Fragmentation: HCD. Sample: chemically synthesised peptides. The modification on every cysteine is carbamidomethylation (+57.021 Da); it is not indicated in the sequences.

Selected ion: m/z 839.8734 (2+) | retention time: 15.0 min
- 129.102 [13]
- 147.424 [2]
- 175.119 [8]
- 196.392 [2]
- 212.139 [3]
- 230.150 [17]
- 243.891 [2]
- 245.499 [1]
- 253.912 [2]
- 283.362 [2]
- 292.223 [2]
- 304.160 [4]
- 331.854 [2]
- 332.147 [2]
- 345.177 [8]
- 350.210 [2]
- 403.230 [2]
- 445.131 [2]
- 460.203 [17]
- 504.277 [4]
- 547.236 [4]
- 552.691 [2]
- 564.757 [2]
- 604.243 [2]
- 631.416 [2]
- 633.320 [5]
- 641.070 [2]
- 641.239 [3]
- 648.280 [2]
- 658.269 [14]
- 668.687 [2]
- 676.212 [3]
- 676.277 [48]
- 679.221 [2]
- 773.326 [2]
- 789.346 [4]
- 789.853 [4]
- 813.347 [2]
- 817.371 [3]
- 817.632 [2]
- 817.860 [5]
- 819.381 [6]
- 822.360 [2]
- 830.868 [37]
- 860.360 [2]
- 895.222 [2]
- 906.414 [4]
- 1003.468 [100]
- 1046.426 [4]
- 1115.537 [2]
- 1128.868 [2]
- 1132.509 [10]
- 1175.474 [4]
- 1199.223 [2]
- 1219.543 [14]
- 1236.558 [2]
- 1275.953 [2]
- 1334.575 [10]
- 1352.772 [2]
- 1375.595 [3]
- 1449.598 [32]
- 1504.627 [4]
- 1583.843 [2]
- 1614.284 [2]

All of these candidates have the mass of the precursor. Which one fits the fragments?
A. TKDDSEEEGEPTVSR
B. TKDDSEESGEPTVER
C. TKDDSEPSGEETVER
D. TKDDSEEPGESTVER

The peptide is TKDDSEPSGEETVER (C). Series b and y, matched ions: 13 for A, 18 for B, 24 for C and 18 for D.

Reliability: firm, 99%
Assignments:
| m/z | ion |
|---|---|
| 175.119 | y1 |
| 212.139 | b2-H2O |
| 230.150 | b2 |
| 304.160 | y2 |
| 345.177 | b3 |
| 403.230 | y3 |
| 460.203 | b4 |
| 504.277 | y4 |
| 547.236 | b5 |
| 633.320 | y5 |
| 648.280 | a6 |
| 658.269 | b6-H2O |
| 676.277 | b6 |
| 773.326 | b7 |
| 789.346 | y14++ |
| 789.853 | y14++ isotope |
| 819.381 | y7 |
| 830.868 | prec-H2O++ |
| 860.360 | b8 |
| 906.414 | y8 |
| 1003.468 | y9 |
| 1046.426 | b10 |
| 1132.509 | y10 |
| 1175.474 | b11 |
| 1219.543 | y11 |
| 1334.575 | y12 |
| 1375.595 | b13 |
| 1449.598 | y13 |
| 1504.627 | b14 |